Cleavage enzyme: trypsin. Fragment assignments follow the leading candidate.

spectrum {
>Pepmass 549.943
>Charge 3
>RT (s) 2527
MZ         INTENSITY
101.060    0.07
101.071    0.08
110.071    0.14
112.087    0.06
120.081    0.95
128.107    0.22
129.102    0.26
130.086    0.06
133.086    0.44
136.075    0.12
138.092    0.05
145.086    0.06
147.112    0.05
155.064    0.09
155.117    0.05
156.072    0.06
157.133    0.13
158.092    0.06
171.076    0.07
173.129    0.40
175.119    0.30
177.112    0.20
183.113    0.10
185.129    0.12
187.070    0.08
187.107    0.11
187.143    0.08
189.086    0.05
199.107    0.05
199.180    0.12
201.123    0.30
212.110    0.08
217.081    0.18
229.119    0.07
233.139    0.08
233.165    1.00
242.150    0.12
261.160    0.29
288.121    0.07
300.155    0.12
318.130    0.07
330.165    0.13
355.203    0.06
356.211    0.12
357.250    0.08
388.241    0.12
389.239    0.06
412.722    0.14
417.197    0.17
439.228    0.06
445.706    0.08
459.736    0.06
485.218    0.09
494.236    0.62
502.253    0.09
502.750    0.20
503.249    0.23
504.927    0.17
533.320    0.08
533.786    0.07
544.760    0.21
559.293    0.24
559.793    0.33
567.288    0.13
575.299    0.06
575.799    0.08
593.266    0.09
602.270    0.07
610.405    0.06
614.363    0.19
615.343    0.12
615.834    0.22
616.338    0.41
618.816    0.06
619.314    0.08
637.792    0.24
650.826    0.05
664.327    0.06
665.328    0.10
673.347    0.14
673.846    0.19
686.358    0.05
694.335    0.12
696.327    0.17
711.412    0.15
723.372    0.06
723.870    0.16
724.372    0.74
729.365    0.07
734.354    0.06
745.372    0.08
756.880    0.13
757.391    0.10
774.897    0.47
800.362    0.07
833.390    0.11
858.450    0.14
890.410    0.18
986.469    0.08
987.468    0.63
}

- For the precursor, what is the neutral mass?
  Neutral mass = 3 × (m/z − 1.00728) = 1646.807 Da.

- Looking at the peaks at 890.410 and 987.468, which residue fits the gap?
  Difference 97.058, in line with proline (P) (residue mass 97.053).

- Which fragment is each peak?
  175.119 y1, 439.228 y3, 567.288 y4, 696.327 y5, 833.390 y6, 417.197 y6^2+, 890.410 y7, 445.706 y7^2+, 987.468 y8, 494.236 y8^2+, 544.760 y9^2+, 602.270 y10^2+, 637.792 y11^2+, 694.335 y12^2+, 261.160 b2, 158.092 y1-17, 593.266 y10-18^2+, 233.165 a2, 288.121 int. ADT, 300.155 int. IAD, 101.071 imm Q, 110.071 imm H, 112.087 imm R-17, 120.081 imm F, 136.075 imm Y

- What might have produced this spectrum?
  - FIIADTPGHEQYTR (99%)

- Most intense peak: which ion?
  The peak at m/z 233.165 is the ion a2, which here means the first 2 residues (FI), charge 1+, minus CO.

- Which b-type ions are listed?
  b2.

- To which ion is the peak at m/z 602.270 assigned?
  Peak at m/z 602.270, assigned y10^2+: the last 10 residues (DTPGHEQYTR), charge 2+.

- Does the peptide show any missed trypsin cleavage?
  Count: 0.